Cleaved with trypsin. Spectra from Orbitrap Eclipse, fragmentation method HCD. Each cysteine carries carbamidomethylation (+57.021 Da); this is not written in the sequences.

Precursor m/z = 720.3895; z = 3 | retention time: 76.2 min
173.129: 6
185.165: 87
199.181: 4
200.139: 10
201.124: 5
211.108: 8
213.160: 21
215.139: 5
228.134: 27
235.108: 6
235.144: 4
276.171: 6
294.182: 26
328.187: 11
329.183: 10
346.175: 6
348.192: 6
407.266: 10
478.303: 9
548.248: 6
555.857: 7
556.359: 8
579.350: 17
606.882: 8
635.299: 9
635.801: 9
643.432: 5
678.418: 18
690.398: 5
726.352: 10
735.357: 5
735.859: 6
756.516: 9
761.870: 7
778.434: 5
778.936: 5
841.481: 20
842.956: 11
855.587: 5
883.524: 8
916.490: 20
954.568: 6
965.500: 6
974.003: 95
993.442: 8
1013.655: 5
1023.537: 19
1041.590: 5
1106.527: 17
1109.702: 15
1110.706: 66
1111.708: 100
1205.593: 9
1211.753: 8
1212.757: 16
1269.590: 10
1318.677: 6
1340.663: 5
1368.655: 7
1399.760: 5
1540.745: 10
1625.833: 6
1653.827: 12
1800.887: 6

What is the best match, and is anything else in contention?
LVDFERPNFSLYVTALFK
Match confidence: near certain, 99%

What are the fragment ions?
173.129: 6 SL-CO internal
185.165: 87 a2
199.181: 4 none
200.139: 10 none
201.124: 5 SL internal
211.108: 8 none
213.160: 21 b2
215.139: 5 none
228.134: 27 none
235.108: 6 FS internal
235.144: 4 none
276.171: 6 y2-H2O
294.182: 26 y2
328.187: 11 b3
329.183: 10 none
346.175: 6 none
348.192: 6 FSL internal
407.266: 10 y3
478.303: 9 y4
548.248: 6 DFER internal
555.857: 7 none
556.359: 8 none
579.350: 17 y5
606.882: 8 none
635.299: 9 none
635.801: 9 none
643.432: 5 none
678.418: 18 y6
690.398: 5 none
726.352: 10 none
735.357: 5 none
735.859: 6 none
756.516: 9 none
761.870: 7 none
778.434: 5 y13^2+
778.936: 5 y13^2+ 13C
841.481: 20 y7
842.956: 11 y14^2+
855.587: 5 none
883.524: 8 none
916.490: 20 y15^2+
954.568: 6 y8
965.500: 6 none
974.003: 95 y16^2+
993.442: 8 none
1013.655: 5 none
1023.537: 19 y17^2+
1041.590: 5 y9
1106.527: 17 none
1109.702: 15 none
1110.706: 66 none
1111.708: 100 none
1205.593: 9 b10
1211.753: 8 none
1212.757: 16 none
1269.590: 10 none
1318.677: 6 b11
1340.663: 5 none
1368.655: 7 none
1399.760: 5 y12
1540.745: 10 none
1625.833: 6 none
1653.827: 12 none
1800.887: 6 none

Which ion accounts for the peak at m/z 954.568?
m/z 954.568 is identified as y8, representing the last 8 residues (LYVTALFK), charge 1+.